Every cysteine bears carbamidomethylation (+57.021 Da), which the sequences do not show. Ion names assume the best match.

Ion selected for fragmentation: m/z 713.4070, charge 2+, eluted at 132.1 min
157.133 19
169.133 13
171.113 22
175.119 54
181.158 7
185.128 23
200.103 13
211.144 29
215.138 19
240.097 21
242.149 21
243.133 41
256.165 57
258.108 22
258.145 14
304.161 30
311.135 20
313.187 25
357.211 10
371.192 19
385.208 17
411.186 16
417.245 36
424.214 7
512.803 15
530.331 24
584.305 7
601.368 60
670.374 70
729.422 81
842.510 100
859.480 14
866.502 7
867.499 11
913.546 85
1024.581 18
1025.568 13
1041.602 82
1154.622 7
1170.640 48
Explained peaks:
842.510,y7
913.546,y8
1041.602,y9
729.422,y6
601.368,y5
256.165,b3
175.119,y1
1170.640,y10
243.133,internal LE
417.245,y3
304.161,y2
313.187,internal QAL
530.331,y4
185.128,internal AL
258.108,internal EQ
240.097,internal EQ-H2O
242.149,internal LQ
157.133,internal AL-CO
215.138,internal LE-CO
371.192,internal LEQ
1024.581,y9-NH3
385.208,b4
200.103,internal QA
357.211,a4
584.305,b6
Sequence: AALEQALQALIER (almost certain, 99%)
Elemental formula: C62H108N18O20; Calculated monoisotopic mass: 1424.7987 Da; Precursor mass error: +0.5 ppm; Matched intensity: 78%; Bonds covered: 10 of 12; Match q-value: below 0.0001; From protein: Alanine--tRNA ligase (SPO1923, Q5LS47); Species: Ruegeria pomeroyi

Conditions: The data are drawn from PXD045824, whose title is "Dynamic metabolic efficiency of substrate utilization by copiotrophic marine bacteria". The study covers Alteromonas macleodii and Ruegeria pomeroyi DSS-3. Experimental condition: strain: DSS-3; material: cells; medium: acetate. Enzyme: trypsin. The peptides were measured on Orbitrap Fusion.